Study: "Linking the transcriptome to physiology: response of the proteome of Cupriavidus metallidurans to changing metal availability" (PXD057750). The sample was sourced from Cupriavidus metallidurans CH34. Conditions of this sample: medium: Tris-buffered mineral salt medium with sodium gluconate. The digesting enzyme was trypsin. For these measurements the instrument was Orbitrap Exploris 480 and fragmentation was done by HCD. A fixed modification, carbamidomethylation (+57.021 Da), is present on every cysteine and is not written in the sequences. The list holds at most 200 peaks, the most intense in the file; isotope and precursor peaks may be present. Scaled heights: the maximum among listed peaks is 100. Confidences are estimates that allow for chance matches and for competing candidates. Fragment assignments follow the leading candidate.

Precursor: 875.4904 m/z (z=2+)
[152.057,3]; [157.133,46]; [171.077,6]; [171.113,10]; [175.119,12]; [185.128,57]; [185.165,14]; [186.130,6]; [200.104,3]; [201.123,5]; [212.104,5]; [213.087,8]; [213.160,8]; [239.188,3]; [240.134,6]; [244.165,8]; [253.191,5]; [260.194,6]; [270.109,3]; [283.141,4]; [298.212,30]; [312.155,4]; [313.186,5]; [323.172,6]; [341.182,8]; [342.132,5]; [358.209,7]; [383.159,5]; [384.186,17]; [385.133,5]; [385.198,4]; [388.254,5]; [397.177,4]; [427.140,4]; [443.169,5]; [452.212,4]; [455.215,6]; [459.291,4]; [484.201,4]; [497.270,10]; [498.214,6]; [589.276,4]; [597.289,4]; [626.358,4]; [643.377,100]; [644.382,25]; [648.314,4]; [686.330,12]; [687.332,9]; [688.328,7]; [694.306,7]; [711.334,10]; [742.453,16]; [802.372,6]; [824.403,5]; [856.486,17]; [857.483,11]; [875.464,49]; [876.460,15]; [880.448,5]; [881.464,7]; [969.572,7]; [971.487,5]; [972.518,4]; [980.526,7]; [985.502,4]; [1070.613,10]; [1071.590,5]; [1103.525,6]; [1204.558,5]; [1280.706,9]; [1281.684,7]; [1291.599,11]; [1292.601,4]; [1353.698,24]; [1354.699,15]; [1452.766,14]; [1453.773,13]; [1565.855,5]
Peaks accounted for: y2 +IK at 260.194, y3 +Q at 388.254, y4 +A at 459.291, y6 +PS at 643.377, y8 +NV at 856.486, y9 +L at 969.572, y10 +T at 1070.613, y13 +N(-17.03)GE at 1353.698, y14 +V at 1452.766, y15 +L at 1565.855, b2 +AI at 185.128, b3 +L at 298.212, a2 at 157.133, internal LV-CO at 185.165, internal AQ at 200.104, internal LV at 213.160, internal AQI at 313.186, internal VN(-17.03)GE at 383.159, internal PSAQ at 384.186, internal N(-17.03)GET at 385.133, internal PSAQI at 497.270, b2 M+1 at 186.130, y6 M+1 at 644.382, y8 M+1 at 857.483, y13 M+1 at 1354.699, y14 M+1 at 1453.773
Interpretation: AILVN(-17.03)GETLNVPSAQIK
Assignment confidence: 70%
Neutral mass: 1748.966 Da